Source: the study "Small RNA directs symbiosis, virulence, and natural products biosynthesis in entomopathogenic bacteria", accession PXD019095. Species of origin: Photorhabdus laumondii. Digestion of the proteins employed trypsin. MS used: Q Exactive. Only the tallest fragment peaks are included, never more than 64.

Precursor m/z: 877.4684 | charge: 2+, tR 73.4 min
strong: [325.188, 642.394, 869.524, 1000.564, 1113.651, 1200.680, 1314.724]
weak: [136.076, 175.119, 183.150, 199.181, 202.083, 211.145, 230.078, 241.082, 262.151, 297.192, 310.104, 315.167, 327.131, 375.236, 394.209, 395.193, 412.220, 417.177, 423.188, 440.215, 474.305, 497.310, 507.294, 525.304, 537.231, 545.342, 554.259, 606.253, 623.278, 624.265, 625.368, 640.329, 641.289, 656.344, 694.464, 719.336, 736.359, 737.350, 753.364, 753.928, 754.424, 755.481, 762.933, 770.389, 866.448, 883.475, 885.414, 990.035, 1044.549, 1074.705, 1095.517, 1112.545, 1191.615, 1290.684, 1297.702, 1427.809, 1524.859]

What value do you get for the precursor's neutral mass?
1752.922 Da, from (m/z − 1.00728) × 2.

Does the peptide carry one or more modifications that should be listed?
No reportable modification.

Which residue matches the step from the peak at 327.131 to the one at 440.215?
Peak-to-peak difference 113.084; matches leucine or isoleucine (L/I), residue mass 113.084.

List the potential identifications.
NDPLNSLMNIPAVLSR
P(correct): 99%

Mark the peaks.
[(175.12, "y1"), (183.15, "internal PL-CO"), (202.08, "a2"), (211.15, "internal PL"), (230.08, "b2"), (262.15, "y2"), (310.10, "b3-NH3"), (315.17, "internal LNS"), (325.19, "internal PLN"), (327.13, "b3"), (375.24, "y3"), (412.22, "a4"), (423.19, "b4-NH3"), (440.22, "b4"), (474.31, "y4"), (525.30, "internal PLNSL"), (537.23, "b5-NH3"), (545.34, "y5"), (554.26, "b5"), (623.28, "b6-H2O"), (624.27, "b6-NH3"), (625.37, "y6-NH3"), (641.29, "b6"), (642.39, "y6"), (656.34, "internal PLNSLM"), (736.36, "b7-H2O"), (737.35, "b7-NH3"), (753.93, "y14-H2O 2+"), (754.42, "y14-NH3 2+"), (755.48, "y7"), (762.93, "y14 2+"), (869.52, "y8"), (885.41, "b8"), (1000.56, "y9"), (1095.52, "b10-NH3"), (1112.55, "b10"), (1113.65, "y10"), (1200.68, "y11"), (1297.70, "y12-NH3"), (1314.72, "y12"), (1427.81, "y13"), (1524.86, "y14")]

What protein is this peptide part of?
NADH-quinone oxidoreductase subunit L (nuoL, A0A6L9JNY6), residues 565 to 580.

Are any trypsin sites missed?
Count: 0.